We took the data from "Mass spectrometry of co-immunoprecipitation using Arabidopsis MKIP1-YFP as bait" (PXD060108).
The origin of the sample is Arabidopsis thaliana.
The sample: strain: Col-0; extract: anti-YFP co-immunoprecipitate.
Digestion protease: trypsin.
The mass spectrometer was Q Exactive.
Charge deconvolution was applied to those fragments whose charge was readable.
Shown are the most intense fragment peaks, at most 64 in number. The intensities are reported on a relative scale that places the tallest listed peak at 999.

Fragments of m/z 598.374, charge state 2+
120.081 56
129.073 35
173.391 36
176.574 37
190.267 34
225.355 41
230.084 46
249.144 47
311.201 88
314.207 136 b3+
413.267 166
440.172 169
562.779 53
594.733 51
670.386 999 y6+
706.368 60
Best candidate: ISILVPLTPSR (prob. 60%) or anything else (prob. 40%)
Precursor neutral mass: 1194.733 Da